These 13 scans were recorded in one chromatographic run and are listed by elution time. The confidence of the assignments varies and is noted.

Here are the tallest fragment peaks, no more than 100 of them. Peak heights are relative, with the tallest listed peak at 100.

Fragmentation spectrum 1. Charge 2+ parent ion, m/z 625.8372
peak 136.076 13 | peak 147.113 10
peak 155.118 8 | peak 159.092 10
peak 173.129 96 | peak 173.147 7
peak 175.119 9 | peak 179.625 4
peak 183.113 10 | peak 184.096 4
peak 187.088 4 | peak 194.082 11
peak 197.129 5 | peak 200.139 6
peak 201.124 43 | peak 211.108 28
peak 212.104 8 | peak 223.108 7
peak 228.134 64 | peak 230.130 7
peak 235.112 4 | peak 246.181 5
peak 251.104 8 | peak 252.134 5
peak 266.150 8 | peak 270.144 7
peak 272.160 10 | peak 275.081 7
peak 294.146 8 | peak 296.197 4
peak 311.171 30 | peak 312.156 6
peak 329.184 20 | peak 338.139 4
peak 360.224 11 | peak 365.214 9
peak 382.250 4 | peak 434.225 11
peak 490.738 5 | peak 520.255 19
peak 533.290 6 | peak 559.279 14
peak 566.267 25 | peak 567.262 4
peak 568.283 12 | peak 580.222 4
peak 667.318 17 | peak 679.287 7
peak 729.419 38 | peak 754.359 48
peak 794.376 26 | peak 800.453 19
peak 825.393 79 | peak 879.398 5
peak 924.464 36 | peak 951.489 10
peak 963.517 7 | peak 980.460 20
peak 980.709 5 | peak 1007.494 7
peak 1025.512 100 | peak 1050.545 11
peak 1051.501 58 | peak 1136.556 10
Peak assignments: y1 147.113, y4 434.225, y5 533.290, y7 729.419, y7^2 365.214, y8 800.453, y9 963.517, y10 1050.545, b2 201.124, y3-H2O 329.184, b2-H2O 183.113, b3-H2O 270.144, a2 173.129, internal PVV 296.197, immonium Y 136.076
First choice: LSSYAPVVSAEK
Confidence: very strong

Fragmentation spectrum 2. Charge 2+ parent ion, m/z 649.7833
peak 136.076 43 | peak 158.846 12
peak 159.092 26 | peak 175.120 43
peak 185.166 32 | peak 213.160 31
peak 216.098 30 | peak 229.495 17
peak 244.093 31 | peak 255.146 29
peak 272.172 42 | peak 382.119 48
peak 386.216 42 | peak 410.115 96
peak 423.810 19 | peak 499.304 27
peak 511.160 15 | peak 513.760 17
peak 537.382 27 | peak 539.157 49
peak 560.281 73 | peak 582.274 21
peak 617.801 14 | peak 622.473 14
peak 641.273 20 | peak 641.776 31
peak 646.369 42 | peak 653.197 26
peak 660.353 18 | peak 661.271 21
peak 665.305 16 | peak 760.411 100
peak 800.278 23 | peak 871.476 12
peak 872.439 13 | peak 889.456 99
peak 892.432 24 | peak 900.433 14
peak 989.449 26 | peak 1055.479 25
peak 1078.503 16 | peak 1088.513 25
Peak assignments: y1 175.120, y2 272.172, y3 386.216, y4 499.304, y5 646.369, y6 760.411, y7 889.456, y8^2 513.760, b3 410.115, b4 539.157, b5 653.197, y2-NH3 255.146, a3 382.119, a4 511.160, prec-NH3^2 641.273, internal EN-CO 216.098, internal EN 244.093, prec-NH3^2+i 641.776
First choice: C[+39.9949]EHENFINPR
Confidence: moderate

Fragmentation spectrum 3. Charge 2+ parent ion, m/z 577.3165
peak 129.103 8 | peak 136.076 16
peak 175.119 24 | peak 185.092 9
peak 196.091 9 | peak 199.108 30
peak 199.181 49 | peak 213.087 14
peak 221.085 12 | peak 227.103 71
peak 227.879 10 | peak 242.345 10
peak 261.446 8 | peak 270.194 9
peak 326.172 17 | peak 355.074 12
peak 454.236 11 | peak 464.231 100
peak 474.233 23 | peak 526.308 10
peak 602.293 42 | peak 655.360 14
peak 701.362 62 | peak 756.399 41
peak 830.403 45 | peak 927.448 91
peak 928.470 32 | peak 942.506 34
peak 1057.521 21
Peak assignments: y1 175.119, y4 474.233, y5 602.293, y6 701.362, y7 830.403, y8 927.448, y8^2 464.231, a2 199.181, internal SP 185.092, internal PE-CO 199.108, internal PD 213.087, internal PE 227.103, internal PEV 326.172
First choice: LLPEVQSPDR
Confidence: very strong

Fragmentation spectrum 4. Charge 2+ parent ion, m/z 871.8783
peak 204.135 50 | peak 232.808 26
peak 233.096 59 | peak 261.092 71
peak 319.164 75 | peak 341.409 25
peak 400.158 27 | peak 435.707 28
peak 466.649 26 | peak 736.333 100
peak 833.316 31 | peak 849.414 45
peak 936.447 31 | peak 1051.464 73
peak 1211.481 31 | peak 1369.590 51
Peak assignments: y2 204.135, y3 319.164, y7 736.333, y8 849.414, y9 936.447, y10 1051.464, y13 1369.590, b2 261.092, a2 233.096
First choice: EMLGTC[+57.0215]N[+0.9840]SIGC[+57.0215]TVDGK
Confidence: very strong

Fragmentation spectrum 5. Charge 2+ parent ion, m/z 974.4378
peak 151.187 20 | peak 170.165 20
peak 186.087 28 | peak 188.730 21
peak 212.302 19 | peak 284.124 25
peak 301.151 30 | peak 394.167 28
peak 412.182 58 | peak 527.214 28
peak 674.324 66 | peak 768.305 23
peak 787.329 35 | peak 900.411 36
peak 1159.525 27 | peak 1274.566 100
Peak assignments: y6 674.324, b2 186.087, b7 787.329, b8 900.411, b11 1159.525, b12 1274.566, internal ADP 284.124
First choice: NADNKEDLTSADPEGQIM
Confidence: strong

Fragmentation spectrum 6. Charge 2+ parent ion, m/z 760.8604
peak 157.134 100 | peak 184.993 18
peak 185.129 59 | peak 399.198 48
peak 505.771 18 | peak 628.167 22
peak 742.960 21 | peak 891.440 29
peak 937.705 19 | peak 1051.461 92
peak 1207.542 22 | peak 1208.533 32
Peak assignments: y3 399.198, y8 1051.461, y10 1207.542, b2 185.129, a2 157.134
First choice: ALEGVC[+57.0215]SYLEHDK
Confidence: strong

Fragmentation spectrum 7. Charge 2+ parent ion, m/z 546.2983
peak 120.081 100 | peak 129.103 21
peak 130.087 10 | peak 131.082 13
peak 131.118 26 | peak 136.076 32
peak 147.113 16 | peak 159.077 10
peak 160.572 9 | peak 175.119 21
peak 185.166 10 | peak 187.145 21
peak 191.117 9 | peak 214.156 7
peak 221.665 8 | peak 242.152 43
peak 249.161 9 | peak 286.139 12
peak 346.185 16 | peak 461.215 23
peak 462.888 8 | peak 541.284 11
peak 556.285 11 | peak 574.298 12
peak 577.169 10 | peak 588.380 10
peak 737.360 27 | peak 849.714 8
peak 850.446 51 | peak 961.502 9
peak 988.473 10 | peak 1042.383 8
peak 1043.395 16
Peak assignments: y1 175.119, y3 346.185, y4 461.215, y5 574.298, y6 737.360, y7 850.446, b2 242.152, a2 214.156, internal LN[+0.9840]G 286.139, immonium Y 136.076
First choice: LQIYLN[+0.9840]GNR
Confidence: very strong

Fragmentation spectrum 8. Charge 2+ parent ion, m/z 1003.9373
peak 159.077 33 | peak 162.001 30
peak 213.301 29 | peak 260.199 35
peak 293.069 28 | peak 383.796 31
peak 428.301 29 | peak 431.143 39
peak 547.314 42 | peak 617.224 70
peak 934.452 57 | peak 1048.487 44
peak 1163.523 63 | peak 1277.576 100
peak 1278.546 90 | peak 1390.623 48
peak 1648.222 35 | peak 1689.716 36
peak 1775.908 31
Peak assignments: y2 260.199, y5 547.314, y9 934.452, y10 1048.487, y11 1163.523, y12 1277.576, b4 431.143, b5 617.224, a2 159.077
First choice: DAEDWLNN[+0.9840]NSNADSEALK
Confidence: moderate
Alternative assignments: DAEDWLNNN[+0.9840]SNADSEALK (very weak)

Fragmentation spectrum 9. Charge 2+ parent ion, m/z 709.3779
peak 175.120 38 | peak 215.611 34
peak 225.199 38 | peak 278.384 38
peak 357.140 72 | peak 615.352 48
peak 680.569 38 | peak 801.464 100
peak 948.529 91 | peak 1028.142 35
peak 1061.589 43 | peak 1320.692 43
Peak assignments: y1 175.120, y5 615.352, y7 801.464, y8 948.529, y12 1320.692, b4 357.140
First choice: PGSDLFSVQALQR
Confidence: very strong

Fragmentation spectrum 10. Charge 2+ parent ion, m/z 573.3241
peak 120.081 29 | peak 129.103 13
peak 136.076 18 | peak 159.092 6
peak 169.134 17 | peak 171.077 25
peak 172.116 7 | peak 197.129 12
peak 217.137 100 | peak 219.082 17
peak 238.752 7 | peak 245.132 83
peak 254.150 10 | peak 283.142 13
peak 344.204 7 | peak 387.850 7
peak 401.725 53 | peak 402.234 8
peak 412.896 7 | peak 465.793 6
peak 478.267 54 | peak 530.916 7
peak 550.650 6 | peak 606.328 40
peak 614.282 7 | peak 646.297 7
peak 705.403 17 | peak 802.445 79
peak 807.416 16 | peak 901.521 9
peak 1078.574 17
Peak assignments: y4 478.267, y6 606.328, y7 705.403, y8 802.445, y8^2 401.725, y9 901.521, b2 245.132, b3 344.204, y1-H2O 129.103, a2 217.137, internal VP-CO 169.134, internal VP 197.129, internal PVG 254.150, immonium F 120.081
First choice: MIVPVGAPSFK
Confidence: very strong

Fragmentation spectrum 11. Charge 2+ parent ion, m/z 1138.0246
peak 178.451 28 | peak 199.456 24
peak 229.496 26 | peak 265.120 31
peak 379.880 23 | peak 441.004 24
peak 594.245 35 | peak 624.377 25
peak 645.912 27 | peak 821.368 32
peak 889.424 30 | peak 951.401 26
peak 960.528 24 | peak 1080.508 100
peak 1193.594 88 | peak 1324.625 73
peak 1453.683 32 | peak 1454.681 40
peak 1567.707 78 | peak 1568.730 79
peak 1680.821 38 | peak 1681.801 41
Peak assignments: y9 1080.508, y10 1193.594, y11 1324.625, y12 1453.683, y13 1567.707, y14 1680.821, b2 265.120, b5 594.245, b7 821.368, y12+i 1454.681
First choice: YTAEEINEMINSSNEFINR isolated at M+1
Confidence: strong

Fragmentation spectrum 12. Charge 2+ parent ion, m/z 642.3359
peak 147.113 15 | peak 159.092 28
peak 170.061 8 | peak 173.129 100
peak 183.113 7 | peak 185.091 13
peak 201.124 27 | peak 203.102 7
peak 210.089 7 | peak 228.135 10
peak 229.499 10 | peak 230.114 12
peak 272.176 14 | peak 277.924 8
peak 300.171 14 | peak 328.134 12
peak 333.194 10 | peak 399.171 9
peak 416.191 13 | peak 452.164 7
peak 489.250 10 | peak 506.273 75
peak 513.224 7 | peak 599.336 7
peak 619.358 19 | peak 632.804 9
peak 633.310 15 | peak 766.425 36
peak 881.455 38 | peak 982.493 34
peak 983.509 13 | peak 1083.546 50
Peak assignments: y4 506.273, y5 619.358, y6 766.425, y7 881.455, y8 982.493, y9 1083.546, b2 201.124, y4-NH3 489.250, b2-H2O 183.113, a2 173.129, internal PS 185.091, internal TT 203.102
First choice: SITTDFIPSFR
Confidence: very strong

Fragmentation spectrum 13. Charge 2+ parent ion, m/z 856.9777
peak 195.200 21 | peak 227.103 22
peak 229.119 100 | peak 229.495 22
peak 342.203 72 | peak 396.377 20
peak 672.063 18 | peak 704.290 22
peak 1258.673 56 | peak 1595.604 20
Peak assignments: y10 1258.673, b2 229.119, b3 342.203
First choice: VELLKMLDHINIM[+15.9949]K
Confidence: very weak
Alternative assignments: VELLKM[+15.9949]LDHINIMK (very weak)

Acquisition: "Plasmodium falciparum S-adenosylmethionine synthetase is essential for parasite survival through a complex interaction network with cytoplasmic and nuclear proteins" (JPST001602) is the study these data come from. The sample: organism: Plasmodium falciparum; strain: NF54; extract: streptavidin pull-down of biotinylated proteins; method: nanoLC-MS/MS Orbitrap Exploris 480 DDA positive mode. Proteins were proteolysed with trypsin. The spectra were recorded with HCD fragmentation.